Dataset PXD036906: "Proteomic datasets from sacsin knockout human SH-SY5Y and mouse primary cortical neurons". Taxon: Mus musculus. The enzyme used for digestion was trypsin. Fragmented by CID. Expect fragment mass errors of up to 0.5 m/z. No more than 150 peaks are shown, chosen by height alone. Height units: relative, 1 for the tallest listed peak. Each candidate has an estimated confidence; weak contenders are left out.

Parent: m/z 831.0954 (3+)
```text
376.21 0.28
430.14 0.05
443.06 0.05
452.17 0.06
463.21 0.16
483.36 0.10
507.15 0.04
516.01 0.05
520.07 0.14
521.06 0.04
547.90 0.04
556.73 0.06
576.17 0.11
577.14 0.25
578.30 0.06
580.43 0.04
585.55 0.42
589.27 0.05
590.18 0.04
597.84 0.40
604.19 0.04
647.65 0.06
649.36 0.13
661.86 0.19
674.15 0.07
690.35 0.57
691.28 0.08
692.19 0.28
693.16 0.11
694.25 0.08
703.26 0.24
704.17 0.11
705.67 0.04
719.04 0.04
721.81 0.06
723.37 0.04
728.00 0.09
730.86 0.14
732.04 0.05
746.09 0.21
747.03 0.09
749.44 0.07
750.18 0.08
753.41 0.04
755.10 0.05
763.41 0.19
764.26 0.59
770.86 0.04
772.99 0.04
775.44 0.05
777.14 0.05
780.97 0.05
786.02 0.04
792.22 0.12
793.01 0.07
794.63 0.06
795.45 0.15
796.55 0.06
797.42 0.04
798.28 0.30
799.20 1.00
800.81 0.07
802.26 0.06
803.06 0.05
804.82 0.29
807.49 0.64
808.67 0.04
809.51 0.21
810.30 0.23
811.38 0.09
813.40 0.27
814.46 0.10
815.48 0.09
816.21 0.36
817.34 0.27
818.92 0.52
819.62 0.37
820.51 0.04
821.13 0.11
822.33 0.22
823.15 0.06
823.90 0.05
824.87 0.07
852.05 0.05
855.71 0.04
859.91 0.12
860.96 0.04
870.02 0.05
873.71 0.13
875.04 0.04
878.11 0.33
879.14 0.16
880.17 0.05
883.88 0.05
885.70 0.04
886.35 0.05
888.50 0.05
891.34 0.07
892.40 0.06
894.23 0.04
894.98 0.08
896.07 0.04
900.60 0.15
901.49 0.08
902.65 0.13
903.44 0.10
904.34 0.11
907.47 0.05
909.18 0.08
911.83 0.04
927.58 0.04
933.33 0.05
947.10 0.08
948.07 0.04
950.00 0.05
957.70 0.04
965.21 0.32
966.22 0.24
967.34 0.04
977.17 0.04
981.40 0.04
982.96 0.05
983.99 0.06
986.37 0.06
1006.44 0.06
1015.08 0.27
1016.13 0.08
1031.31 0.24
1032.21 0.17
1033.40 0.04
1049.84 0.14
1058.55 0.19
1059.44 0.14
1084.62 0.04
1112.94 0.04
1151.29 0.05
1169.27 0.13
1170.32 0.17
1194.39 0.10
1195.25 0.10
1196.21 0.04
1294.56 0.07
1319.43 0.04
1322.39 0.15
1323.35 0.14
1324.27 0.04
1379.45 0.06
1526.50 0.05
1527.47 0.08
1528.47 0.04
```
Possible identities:
1) (tmt)-SLSSVLSQYQGFSGEDGGSK(tmt), 99%
Theoretical neutral mass: 2490.2644 Da
Error: -0.0 ppm
Bond coverage: 16 of 19
Marked peaks:
376.21  y1
430.14  b2
463.21  y2
520.07  y3
521.06  y3 13C
576.17  a4 or y10-H2O^2
577.14  y4
578.30  y4 13C
585.55  y10^2
597.84  b9^2
604.19  b4
649.36  y11^2
661.86  b10^2
690.35  b11^2
692.19  y5
693.16  y5 13C
703.26  b5
704.17  b5 13C
730.86  y12^2
764.26  b12^2
798.28  b6-H2O or b13-H2O^2
807.49  b13^2
816.21  b6
821.13  y6
878.11  y7
879.14  y7 13C
894.98  y15^2
900.60  b15^2
965.21  y8
966.22  y8 13C
1015.08  b18^2
1031.31  b8 or y18^2
1058.55  b19^2
1169.27  y10
1194.39  b9
1322.39  b10
1323.35  b10 13C
1379.45  b11
1526.50  b12